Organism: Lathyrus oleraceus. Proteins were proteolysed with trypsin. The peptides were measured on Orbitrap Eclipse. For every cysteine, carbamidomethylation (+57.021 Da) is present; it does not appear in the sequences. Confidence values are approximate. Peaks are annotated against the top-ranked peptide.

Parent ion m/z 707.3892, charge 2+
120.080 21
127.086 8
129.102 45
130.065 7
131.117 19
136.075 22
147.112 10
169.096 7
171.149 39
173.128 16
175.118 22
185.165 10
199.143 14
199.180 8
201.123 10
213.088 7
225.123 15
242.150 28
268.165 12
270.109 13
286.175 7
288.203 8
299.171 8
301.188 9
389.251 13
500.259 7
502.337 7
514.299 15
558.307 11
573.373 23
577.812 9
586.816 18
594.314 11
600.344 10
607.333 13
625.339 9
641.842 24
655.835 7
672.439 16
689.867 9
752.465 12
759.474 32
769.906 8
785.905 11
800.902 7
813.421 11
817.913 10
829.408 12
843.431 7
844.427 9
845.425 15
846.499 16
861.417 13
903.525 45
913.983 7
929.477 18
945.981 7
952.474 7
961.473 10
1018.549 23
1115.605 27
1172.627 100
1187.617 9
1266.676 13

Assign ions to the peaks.
175.12 is y1 +R, 288.20 is y2 +I, 389.25 is y3 +T, 502.34 is y4 +L, 573.37 is y5 +A, 672.44 is y6 +V, 759.47 is y7 +S, 846.50 is y8 +S, 903.53 is y9 +G, 1018.55 is y10 +D, 1115.61 is y11 +P, 558.31 is y11++, 1172.63 is y12 +G, 586.82 is y12++, 242.15 is b2 +LQ, 299.17 is b3 +G, 577.81 is y12-H2O++, 641.84 is y13-H2O++, 225.12 is b2-NH3, 213.09 is internal PD, 268.17 is internal ALT-H2O, 270.11 is internal GPD, 286.18 is internal ALT

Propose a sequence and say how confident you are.
LQGPDGSSVALTIR
Estimated probability: 0.99
Competing matches: n/a

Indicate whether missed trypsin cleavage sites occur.
No, none.

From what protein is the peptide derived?
C-terminal processing peptidase (KIW84_063777, A0A9D4WAY5, Pisum sativum), residues 256 to 269.

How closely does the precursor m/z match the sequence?
The theoretical value, m/z 707.3884, yields a relative error of +1.1 ppm.

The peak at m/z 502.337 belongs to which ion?
m/z 502.337 is identified as y4, representing the last 4 residues (LTIR), charge 1+.